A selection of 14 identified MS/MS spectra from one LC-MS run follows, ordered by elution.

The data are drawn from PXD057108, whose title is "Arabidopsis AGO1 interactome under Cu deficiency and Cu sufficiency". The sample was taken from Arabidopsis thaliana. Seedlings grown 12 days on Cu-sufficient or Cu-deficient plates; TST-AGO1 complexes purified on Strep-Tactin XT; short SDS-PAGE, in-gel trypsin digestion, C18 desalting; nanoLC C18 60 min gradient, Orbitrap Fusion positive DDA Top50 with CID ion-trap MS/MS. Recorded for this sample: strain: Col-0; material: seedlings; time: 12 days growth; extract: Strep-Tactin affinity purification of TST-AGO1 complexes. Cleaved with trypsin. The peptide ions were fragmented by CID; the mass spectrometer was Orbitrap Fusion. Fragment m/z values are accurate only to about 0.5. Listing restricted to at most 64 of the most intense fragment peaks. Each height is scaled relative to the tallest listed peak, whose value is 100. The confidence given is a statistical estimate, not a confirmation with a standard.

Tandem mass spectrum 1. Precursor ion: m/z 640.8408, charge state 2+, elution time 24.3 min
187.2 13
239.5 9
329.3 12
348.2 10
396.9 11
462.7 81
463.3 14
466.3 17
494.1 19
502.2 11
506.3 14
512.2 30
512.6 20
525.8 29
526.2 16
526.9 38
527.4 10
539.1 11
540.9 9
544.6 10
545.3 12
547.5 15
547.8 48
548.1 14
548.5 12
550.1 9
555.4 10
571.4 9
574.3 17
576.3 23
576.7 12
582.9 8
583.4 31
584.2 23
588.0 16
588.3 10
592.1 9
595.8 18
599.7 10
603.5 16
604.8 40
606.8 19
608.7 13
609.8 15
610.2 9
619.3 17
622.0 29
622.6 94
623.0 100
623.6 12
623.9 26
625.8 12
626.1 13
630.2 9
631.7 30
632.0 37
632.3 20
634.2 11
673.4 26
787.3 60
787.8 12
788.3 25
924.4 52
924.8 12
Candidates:
  SVAVHNAQEVAR	fairly confident, 90%
Precursor mass error: +2.9 ppm | Share of listed intensity explained: 25% | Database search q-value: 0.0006 | Residues the ladder does not order: S1-V2, A3-V4, A7-R12
Labelled peaks:
673.4	y6
787.3	y7
924.4	y8
462.7	y8^2+
547.8	y10^2+
187.2	b2
494.1	b5
466.3	a5
632.0	prec-H2O^2+

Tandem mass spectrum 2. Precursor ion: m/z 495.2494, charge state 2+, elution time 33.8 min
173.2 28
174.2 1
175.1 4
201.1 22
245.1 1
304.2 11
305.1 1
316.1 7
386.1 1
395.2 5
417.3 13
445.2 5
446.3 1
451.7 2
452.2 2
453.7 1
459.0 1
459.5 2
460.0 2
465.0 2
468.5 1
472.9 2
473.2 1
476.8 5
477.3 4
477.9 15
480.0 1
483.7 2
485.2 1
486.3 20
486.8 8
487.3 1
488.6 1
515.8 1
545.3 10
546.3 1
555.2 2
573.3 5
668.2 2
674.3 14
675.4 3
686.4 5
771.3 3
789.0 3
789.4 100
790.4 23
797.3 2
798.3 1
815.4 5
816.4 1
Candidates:
  SLDEQLER	confident, 99%
Precursor mass error: +1.7 ppm | Share of listed intensity explained: 82% | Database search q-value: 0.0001 | Source protein: Serine/threonine-protein kinase 52 (CBC2, Q9FGB1) | Residues the ladder does not order: S1-L2
Labelled peaks:
175.1	y1
304.2	y2
417.3	y3
545.3	y4
674.3	y5
789.4	y6
395.2	y6^2+
201.1	b2
316.1	b3
445.2	b4
573.3	b5
686.4	b6
815.4	b7
771.3	y6-H2O
555.2	b5-H2O
668.2	b6-H2O
797.3	b7-H2O
173.2	a2
486.3	prec-H2O^2+
446.3	b4 isotope
546.3	y4 isotope
675.4	y5 isotope
790.4	y6 isotope
816.4	b7 isotope

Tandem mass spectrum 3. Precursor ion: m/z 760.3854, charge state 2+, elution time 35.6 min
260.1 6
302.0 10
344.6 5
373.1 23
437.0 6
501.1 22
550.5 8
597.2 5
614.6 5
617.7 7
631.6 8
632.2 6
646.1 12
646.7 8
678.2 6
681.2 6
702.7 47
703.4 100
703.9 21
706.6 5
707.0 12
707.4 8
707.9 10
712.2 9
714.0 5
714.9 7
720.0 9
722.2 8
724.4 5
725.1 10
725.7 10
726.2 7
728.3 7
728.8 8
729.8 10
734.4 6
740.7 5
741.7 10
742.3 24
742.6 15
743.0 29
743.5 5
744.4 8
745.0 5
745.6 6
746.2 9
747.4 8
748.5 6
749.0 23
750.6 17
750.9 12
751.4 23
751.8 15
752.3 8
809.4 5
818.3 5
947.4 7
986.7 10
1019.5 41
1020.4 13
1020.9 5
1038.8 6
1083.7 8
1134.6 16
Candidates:
  GSIKDPIKEDMMR	fairly confident, 90%
Precursor mass error: +1.8 ppm | Share of listed intensity explained: 18% | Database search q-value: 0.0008 | Residues the ladder does not order: G1-K4, P6-I7, E9-D10, M11-R13
Labelled peaks:
437.0	y3
681.2	y5
809.4	y6
1019.5	y8
1134.6	y9
501.1	b5
1083.7	b10
751.4	prec-H2O^2+
1020.4	y8 isotope

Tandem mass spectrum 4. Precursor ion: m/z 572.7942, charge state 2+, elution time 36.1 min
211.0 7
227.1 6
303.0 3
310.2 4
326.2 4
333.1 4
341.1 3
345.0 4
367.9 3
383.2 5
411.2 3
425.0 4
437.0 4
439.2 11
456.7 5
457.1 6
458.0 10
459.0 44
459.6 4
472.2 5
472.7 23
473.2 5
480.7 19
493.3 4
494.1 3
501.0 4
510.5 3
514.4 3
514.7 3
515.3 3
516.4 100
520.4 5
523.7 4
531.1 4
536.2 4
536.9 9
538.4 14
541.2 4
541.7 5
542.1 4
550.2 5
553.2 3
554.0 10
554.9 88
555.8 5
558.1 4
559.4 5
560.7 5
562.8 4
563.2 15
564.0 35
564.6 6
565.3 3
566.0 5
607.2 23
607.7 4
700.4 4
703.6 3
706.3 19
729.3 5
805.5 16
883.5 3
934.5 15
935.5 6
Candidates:
  LPEVVNC[Carbamidomethyl]SAR	confident, 99%
Precursor mass error: +2.8 ppm | Share of listed intensity explained: 46% | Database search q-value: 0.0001 | Residues the ladder does not order: S8-R10
Labelled peaks:
333.1	y3
493.3	y4
607.2	y5
706.3	y6
805.5	y7
934.5	y8
516.4	y9^2+
211.0	b2
439.2	b4
538.4	b5
459.0	y8-H2O^2+
411.2	a4
564.0	prec-H2O^2+
935.5	y8 isotope

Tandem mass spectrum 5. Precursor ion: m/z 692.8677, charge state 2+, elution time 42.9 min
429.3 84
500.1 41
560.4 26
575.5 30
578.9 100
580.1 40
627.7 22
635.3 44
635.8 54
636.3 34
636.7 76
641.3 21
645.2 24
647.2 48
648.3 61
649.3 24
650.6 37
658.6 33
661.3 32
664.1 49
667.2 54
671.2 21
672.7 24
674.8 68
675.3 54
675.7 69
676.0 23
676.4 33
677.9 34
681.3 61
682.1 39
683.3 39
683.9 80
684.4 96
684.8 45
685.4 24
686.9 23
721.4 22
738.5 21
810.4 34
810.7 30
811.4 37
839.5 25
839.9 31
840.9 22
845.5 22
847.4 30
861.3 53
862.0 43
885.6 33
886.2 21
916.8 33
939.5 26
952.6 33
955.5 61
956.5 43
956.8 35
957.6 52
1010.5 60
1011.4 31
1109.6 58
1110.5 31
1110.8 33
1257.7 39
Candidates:
  KFVAEYFAPNAK	confident, 99%
Precursor mass error: +1.6 ppm | Share of listed intensity explained: 19% | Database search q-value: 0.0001 | Residues the ladder does not order: K1-F2, F7-A8, P9-K12
Labelled peaks:
429.3	y4
647.2	y6
810.4	y7
939.5	y8
1010.5	y9
1109.6	y10
738.5	b6
721.4	b6-NH3
683.9	prec-H2O^2+
1011.4	y9 isotope
1110.5	y10 isotope

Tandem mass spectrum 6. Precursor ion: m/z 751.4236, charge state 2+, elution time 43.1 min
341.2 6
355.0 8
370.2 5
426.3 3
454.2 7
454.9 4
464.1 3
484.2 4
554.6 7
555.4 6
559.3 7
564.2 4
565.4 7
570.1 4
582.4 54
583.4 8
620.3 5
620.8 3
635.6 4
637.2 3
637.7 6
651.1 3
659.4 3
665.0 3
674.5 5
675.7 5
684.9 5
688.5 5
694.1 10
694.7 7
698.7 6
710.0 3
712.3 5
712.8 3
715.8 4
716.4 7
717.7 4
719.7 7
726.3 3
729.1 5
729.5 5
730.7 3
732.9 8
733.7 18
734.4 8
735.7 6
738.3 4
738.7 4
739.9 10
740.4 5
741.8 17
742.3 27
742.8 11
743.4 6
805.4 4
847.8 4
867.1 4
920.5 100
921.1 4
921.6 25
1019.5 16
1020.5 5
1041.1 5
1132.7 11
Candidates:
  KLQLVPTYPEGTR	fairly confident, 90%
Precursor mass error: +1.7 ppm | Share of listed intensity explained: 43% | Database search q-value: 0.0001 | Residues the ladder does not order: K1-Q3, P6-Y8, P9-R13
Labelled peaks:
559.3	y5
920.5	y8
1019.5	y9
1132.7	y10
370.2	b3
582.4	b5
805.4	y7-H2O
565.4	b5-NH3
742.3	prec-H2O^2+
583.4	b5 isotope
1020.5	y9 isotope

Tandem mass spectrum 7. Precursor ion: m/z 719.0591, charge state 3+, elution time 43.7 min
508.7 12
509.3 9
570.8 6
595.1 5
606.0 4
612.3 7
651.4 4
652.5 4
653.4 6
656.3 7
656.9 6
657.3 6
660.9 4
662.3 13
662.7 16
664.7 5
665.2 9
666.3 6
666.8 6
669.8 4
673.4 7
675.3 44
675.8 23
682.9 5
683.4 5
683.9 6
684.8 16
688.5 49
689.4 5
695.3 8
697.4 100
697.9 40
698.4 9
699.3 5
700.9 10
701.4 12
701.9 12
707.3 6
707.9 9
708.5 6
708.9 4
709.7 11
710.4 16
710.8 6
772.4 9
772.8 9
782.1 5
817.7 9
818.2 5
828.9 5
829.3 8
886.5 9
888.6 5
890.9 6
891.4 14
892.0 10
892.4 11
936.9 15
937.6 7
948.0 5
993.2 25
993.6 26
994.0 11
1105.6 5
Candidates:
  AVLTNIQAEKAPQEVTSEVK	fairly confident, 90%
Precursor mass error: +1.0 ppm | Share of listed intensity explained: 13% | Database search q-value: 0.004 | Residues the ladder does not order: A1-V2, T4-I6, Q7-A11, P12-Q13, V15-S17, E18-K20
Labelled peaks:
662.3	y6
508.7	y9^2+
772.4	y14^2+
936.9	y17^2+
993.2	y18^2+
612.3	b6
682.9	b13^2+
891.4	b17^2+

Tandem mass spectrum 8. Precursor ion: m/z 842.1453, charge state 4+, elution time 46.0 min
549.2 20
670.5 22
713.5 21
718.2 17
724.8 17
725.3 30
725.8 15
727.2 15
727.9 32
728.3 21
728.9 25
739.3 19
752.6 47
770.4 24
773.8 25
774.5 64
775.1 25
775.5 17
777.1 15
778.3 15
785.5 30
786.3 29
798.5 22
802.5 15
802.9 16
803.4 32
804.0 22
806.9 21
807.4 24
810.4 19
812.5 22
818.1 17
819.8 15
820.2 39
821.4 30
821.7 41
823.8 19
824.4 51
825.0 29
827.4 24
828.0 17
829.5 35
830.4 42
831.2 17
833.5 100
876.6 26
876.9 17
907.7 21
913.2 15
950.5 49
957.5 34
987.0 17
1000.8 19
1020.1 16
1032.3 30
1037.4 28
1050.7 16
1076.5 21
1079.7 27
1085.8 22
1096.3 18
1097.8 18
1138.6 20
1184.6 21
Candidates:
  ASISHDQPVLC[Carbamidomethyl]SAWKDDGTTVFSGGC[Carbamidomethyl]DKQAK	fairly confident, 90%
Precursor mass error: +2.0 ppm | Share of listed intensity explained: 12% | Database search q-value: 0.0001 | Source protein: Protein RAE1 (RAE1, Q38942) | Residues the ladder does not order: A1-H5, D6-Q7, P8-C11, S12-A13, K15-T20, V21-F22, S23-K31
Labelled peaks:
950.5	y9
907.7	y17^2+
1000.8	y18^2+
1079.7	y20^2+
957.5	y26^3+
739.3	b7
1085.8	b20^2+
777.1	b14^2+ or y15-H2O^2+

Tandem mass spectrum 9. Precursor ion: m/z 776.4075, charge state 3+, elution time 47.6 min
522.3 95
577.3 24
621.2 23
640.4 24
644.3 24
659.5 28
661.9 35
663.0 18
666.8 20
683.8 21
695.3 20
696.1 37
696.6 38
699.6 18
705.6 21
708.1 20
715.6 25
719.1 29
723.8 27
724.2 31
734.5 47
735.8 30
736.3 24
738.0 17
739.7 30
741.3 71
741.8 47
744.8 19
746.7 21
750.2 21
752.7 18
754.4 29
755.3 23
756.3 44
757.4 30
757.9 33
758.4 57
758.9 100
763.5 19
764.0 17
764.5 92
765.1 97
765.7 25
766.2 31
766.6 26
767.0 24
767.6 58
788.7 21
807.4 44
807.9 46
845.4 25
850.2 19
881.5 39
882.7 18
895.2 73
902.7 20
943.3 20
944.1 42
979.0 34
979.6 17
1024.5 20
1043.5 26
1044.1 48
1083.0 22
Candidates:
  QLEASGKPESFSGKFLVPSYR	confident, 99%
Precursor mass error: +2.1 ppm | Share of listed intensity explained: 23% | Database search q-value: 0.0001 | Residues the ladder does not order: Q1-L2, A4-K7, E9-F11, S12-K14, P18-R21
Labelled peaks:
522.3	y4
621.2	y5
734.5	y6
881.5	y7
577.3	y10^2+
758.9	y13^2+
807.9	y14^2+
979.0	y18^2+
1043.5	y19^2+
696.1	y19^3+
724.2	b14^2+

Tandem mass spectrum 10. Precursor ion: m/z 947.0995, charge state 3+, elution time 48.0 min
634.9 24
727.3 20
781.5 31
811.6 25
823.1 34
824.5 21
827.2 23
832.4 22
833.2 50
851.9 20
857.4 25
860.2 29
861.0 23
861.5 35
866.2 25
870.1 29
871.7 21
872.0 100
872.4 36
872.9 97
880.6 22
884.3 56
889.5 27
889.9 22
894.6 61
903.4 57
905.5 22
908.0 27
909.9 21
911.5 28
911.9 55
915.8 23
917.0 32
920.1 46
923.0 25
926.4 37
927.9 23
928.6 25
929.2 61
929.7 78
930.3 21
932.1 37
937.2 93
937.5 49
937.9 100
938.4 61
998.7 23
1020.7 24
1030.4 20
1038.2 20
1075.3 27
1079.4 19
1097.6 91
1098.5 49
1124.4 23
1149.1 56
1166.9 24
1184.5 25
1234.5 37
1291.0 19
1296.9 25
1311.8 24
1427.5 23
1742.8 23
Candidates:
  MQLVATHSNDPYVDDYYHQAC[Carbamidomethyl]LAK	confident, 99%
Precursor mass error: +0.9 ppm | Share of listed intensity explained: 27% | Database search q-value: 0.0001 | Residues the ladder does not order: M1-Q2, T6-H7, S8-N9, P11-D14, D15-Y17, Q19-L22, A23-K24
Labelled peaks:
827.2	y7
634.9	y10^2+
1742.8	y14
872.0	y14^2+
929.7	y15^2+
1030.4	y17^2+
1149.1	y19^2+
1184.5	y20^2+
1234.5	y21^2+
1291.0	y22^2+
781.5	b7
1097.6	b10
1075.3	b18^2+
1311.8	b22^2+
1079.4	b10-H2O
823.1	y21^3+ or y13^2+

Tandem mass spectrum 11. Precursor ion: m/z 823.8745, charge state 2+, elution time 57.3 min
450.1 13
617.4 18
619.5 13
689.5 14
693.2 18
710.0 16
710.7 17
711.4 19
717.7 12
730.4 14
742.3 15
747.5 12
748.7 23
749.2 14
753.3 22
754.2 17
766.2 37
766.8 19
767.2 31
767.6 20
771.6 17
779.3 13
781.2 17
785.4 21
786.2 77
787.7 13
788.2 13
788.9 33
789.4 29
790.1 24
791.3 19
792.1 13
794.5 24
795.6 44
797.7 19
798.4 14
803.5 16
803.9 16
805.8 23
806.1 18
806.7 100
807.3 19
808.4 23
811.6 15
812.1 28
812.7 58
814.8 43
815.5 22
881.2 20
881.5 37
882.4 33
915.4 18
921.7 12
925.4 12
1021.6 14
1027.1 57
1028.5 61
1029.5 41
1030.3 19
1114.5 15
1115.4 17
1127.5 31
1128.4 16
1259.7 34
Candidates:
  GMSIMVFSTDESTNK	fairly confident, 90%
Precursor mass error: +1.0 ppm | Share of listed intensity explained: 23% | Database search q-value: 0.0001 | Residues the ladder does not order: M2-M5, D10-K15
Labelled peaks:
693.2	y6
794.5	y7
881.5	y8
1028.5	y9
1127.5	y10
795.6	y14^2+
619.5	b6
766.2	b7
814.8	prec-H2O^2+
1029.5	y9 isotope
1128.4	y10 isotope

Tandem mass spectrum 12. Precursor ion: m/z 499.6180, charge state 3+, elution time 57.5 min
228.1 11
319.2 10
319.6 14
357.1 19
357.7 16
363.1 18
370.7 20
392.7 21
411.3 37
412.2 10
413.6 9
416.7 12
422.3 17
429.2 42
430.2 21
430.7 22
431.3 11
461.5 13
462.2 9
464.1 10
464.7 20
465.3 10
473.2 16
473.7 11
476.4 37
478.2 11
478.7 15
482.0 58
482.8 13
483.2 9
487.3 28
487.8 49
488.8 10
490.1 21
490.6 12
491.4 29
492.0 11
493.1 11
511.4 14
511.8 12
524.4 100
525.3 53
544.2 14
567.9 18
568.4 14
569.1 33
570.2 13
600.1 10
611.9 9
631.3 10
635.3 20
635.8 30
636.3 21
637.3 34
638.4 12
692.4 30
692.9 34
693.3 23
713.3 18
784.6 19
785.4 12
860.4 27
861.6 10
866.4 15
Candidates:
  LNKELDFILTYK	confident, 99%
Precursor mass error: +2.4 ppm | Share of listed intensity explained: 30% | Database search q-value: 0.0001 | Residues the ladder does not order: K3-D6, T10-K12
Labelled peaks:
411.3	y3
524.4	y4
637.3	y5
784.6	y6
392.7	y6^2+
635.3	y10^2+
692.4	y11^2+
228.1	b2
357.1	b6^2+
860.4	b7
430.7	b7^2+
487.3	b8^2+
412.2	y3 isotope
638.4	y5 isotope
861.6	b7 isotope

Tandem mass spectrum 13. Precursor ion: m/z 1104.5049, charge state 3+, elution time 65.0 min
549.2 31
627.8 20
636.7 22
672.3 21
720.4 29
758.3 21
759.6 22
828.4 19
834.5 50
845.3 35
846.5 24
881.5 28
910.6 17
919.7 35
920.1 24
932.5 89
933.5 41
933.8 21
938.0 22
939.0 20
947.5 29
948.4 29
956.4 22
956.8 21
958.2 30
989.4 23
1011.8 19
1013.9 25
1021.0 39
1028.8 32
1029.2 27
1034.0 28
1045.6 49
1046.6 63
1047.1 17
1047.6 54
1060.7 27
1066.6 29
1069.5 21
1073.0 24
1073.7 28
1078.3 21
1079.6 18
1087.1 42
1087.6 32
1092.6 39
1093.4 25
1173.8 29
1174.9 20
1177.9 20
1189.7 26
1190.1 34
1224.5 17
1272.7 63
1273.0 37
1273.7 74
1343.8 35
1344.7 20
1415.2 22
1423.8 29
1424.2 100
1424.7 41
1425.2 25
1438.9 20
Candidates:
  VEASNPNDMTGETGTLGYMAPEVLNGNPYNR	fairly confident, 90%
Precursor mass error: +1.8 ppm | Share of listed intensity explained: 21% | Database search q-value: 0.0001 | Source protein: Serine/threonine-protein kinase 52 (CBC2, Q9FGB1) | Residues the ladder does not order: V1-M9, T10-E12, T13-Y18, P21-E22, G26-N27, P28-R31
Labelled peaks:
549.2	y4
720.4	y6
834.5	y7
947.5	y8
1046.6	y9
1272.7	y11
1343.8	y12
1034.0	y19^2+
1177.9	y22^2+
919.7	b18^2+
910.6	b18-H2O^2+
1344.7	y12 isotope

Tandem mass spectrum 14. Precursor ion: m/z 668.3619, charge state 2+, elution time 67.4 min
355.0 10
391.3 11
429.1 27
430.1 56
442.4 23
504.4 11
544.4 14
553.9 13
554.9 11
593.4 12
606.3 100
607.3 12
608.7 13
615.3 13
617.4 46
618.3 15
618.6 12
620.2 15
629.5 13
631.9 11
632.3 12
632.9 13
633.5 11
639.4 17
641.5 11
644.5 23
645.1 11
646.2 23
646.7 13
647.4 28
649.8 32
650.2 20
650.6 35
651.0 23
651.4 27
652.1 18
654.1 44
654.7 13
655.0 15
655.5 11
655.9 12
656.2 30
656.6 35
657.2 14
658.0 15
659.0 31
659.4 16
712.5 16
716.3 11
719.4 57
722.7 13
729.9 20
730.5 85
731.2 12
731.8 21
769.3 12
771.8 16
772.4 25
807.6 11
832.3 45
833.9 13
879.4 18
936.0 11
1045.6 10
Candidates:
  ATFALLLPAMC[Carbamidomethyl]K	fairly confident, 90%
Precursor mass error: +0.1 ppm | Share of listed intensity explained: 32% | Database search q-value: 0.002 | Residues the ladder does not order: T2-A4, P8-K12
Labelled peaks:
606.3	y5
719.4	y6
832.3	y7
632.9	y11^2+
391.3	b4
504.4	b5
617.4	b6
730.5	b7
712.5	b7-H2O
659.0	prec-H2O^2+
607.3	y5 isotope
618.3	b6 isotope